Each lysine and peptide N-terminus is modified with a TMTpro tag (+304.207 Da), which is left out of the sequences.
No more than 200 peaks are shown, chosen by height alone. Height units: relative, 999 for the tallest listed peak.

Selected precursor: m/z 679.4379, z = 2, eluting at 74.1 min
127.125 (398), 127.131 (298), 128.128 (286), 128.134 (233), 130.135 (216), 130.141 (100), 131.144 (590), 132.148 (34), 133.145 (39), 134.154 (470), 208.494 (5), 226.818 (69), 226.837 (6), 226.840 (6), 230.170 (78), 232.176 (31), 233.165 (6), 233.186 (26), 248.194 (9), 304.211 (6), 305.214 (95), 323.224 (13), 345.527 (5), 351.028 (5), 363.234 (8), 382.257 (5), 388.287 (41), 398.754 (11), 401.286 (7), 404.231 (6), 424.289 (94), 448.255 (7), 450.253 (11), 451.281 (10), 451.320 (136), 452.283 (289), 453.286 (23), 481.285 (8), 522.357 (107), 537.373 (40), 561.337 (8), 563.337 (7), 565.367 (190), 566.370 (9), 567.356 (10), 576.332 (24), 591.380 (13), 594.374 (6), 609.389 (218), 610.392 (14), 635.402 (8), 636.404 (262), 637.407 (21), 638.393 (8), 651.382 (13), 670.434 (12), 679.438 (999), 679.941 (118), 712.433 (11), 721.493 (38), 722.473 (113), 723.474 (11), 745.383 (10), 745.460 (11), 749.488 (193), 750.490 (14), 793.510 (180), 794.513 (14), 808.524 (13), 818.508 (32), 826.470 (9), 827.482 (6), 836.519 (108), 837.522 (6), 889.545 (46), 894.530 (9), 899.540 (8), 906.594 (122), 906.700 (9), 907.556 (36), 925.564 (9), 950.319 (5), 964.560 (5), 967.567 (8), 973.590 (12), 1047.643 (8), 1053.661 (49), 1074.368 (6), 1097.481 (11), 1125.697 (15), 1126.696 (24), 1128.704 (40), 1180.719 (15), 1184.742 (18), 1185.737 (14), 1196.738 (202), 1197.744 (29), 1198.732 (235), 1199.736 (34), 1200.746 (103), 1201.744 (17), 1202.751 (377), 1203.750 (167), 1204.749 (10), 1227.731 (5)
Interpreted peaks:
y1: 451.320
y2: 522.357
y3: 609.389
y4: 722.473
y5: 793.510
y6: 906.594
b1: 452.283
b2: 565.367
b3: 636.404
b4: 749.488
b5: 836.519
b6: 907.556
y3-H2O: 591.380
b5-H2O: 818.508
b6-H2O: 889.545
a1: 424.289
a2: 537.373
a4: 721.493
a5: 808.524
parent-H2O 2+: 670.434
parent 2+: 679.438
intact tag: 305.214
reporter ion: 127.125
reporter ion: 127.131
reporter ion: 128.128
reporter ion: 128.134
reporter ion: 130.135
reporter ion: 130.141
reporter ion: 131.144
reporter ion: 132.148
reporter ion: 133.145
reporter ion: 134.154
b1 13C: 453.286
b2 13C: 566.370
y3 13C: 610.392
b3 13C: 637.407
parent 2+ 13C: 679.941
y4 13C: 723.474
b4 13C: 750.490
y5 13C: 794.513
b5 13C: 837.522
Potential peptides:
  FIALSAK 0.99
PTMs: only the fixed ones
Chemical formula: C52[13C]14H110N10[15N]4O15
Error: -1.0 ppm
Explained intensity: 76%
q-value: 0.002
Stretches of unproven order: none

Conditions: Digestion: trypsin. Acquisition was done on Orbitrap Fusion Lumos.